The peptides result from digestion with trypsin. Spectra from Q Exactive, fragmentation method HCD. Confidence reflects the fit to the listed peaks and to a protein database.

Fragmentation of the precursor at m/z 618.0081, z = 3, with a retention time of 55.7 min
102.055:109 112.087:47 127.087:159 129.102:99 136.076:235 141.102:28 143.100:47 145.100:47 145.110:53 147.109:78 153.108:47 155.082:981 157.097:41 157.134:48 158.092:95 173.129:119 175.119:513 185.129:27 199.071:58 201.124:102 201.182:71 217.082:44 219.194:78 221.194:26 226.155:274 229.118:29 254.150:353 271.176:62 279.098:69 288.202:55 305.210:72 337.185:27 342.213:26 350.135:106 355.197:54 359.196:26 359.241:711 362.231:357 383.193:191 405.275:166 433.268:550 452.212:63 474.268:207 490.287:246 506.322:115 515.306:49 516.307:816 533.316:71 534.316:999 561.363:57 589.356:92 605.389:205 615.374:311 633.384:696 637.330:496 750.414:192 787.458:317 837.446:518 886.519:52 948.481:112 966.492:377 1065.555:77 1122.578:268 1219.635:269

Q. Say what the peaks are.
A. 175.119 y1 | 288.202 y2 | 359.241 y3 | 474.268 y4 | 637.330 y5 | 750.414 y6 | 837.446 y7 | 966.492 y8 | 1065.555 y9 | 1122.578 y10 | 1219.635 y11 | 362.231 b1 | 433.268 b2 | 534.316 b3 | 633.384 b4 | 787.458 b6 | 886.519 b7 | 158.092 y1-NH3 | 271.176 y2-NH3 | 342.213 y3-NH3 | 948.481 y8-H2O | 516.307 b3-H2O | 615.374 b4-H2O | 405.275 a2 | 506.322 a3 | 605.389 a4 | 127.087 int(PG-CO) | 129.102 int(GV-CO) | 155.082 int(PG) | 157.097 int(GV) | 157.134 int(AI-CO) | 173.129 int(TV-CO) | 185.129 int(AI) | 199.071 int(ES-H2O) | 201.124 int(TV) | 217.082 int(ES) | 229.118 int(VE) | 254.150 int(VPG) | 279.098 int(YD) | 350.135 int(YDA) | 355.197 int(TVPG) | 383.193 int(PGVE) | 102.055 imm E | 112.087 imm R-NH3 | 136.076 imm Y | 305.210 intact tag

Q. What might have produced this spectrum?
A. (itraq8)-GATVPGVESLYDAIR
Conf.: very strong, 99%

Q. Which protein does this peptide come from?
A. isocitrate lyase (PCOR1329_LOCUS45473, A0ABN9U5Q3, Prorocentrum cordatum), residues 291 to 305; the same sequence is also encoded elsewhere (other genes: 2).

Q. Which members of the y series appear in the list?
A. y1, y2, y3, y4, y5, y6, y7, y8, y9, y10 and y11.

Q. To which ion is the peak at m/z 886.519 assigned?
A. Identity of m/z 886.519: b7 - the first 7 residues (GATVPGV), charge 1+.

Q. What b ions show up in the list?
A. b1, b2, b3, b4, b6 and b7.